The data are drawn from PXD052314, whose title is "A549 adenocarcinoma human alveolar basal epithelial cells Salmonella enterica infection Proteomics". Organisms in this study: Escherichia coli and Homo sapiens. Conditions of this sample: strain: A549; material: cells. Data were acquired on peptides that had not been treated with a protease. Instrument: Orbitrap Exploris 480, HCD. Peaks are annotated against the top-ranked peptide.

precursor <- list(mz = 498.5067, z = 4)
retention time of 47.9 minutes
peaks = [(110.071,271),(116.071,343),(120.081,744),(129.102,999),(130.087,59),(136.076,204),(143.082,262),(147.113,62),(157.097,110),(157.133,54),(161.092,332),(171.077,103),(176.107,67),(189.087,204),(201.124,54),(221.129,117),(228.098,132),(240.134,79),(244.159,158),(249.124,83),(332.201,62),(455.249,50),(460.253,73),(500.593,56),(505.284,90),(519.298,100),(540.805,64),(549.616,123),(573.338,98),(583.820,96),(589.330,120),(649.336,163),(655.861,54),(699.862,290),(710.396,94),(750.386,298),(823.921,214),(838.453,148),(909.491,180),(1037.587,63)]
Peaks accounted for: y1+ +K 147.113, y5+ 460.253, y6+ +L 573.338, y7+ +H 710.396, y9+ +GA 838.453, y10+ +A 909.491, y10++ 455.249, y11+ +K 1037.587, y11++ 519.298, y12++ +E 583.820, y13++ +M 649.336, y14++ +T 699.862, y15++ +T 750.386, y15+++ 500.593, y16++ +F 823.921, y16+++ 549.616, b2+ +ST 189.087, y1-H2O+ 129.102, y1-NH3+ 130.087, y2-NH3+ 201.124, b2-H2O+ 171.077, b3-H2O+ 228.098, a2+ 161.092, int(GV) 157.097, int(FT-CO) 221.129, int(FT) 249.124, immonium H 110.071, immonium F 120.081
Assignment: STGVFTTMEKAGAHLQGGAK (confidence 0.99)
Modified residues: none | Precursor mass error: +1.7 ppm | Explained intensity: 77% | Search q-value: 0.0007 | From protein: Glyceraldehyde-3-phosphate dehydrogenase (GAPDH, P04406) | Order taken from the database: S1-T2, G3-V4, G12-A13, Q16-A19